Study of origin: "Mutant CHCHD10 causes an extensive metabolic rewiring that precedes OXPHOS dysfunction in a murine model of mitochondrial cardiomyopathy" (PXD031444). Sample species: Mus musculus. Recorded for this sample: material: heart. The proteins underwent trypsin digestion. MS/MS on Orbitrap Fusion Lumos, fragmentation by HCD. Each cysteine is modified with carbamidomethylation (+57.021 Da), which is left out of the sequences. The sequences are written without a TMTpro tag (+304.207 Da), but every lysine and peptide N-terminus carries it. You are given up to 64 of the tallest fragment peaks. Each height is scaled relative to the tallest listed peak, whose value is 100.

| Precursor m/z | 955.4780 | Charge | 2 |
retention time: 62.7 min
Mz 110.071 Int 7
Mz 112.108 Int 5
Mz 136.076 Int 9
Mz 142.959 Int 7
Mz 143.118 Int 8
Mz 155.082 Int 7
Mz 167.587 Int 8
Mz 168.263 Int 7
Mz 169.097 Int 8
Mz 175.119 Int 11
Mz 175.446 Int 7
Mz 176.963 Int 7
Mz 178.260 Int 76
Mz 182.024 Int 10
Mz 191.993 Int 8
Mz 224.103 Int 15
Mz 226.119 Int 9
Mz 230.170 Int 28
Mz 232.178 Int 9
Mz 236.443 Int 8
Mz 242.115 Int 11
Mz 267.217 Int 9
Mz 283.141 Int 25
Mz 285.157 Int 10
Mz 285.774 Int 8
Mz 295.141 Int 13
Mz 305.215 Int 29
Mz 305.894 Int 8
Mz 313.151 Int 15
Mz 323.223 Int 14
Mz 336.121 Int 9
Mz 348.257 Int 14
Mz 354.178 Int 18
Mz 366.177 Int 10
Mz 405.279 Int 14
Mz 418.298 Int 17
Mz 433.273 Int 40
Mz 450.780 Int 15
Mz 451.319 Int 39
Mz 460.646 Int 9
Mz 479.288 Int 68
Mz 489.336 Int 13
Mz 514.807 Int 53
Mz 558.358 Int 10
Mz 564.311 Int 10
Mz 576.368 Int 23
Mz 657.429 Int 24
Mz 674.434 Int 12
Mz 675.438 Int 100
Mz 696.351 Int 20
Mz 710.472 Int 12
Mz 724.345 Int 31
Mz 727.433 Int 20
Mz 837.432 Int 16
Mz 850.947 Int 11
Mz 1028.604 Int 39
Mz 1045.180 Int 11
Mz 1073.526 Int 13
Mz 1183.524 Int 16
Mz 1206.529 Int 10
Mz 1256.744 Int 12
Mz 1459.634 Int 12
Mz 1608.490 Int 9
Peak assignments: y1 +K at 451.319, y3 +FE at 727.433, y6 +CAD at 1073.526, b1 +Q at 433.273, b2 +M at 564.311, b3 +C at 724.345, b4 +I at 837.432, b7 +CAD at 1183.524, b9 +FE at 1459.634, a1 at 405.279, a3 at 696.351, whole tag at 305.215
Interpretation: QMCICADFEK (confident, 99%)
Formula: C69[13C]14H134N16[15N]4O24S3
Theoretical neutral mass: 1908.9393 Da
Intensity explained: 23%
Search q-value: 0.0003
Species: Mus musculus
Precursor neutral mass: 1908.941 Da
Residues the ladder does not order: C5-D7, F8-E9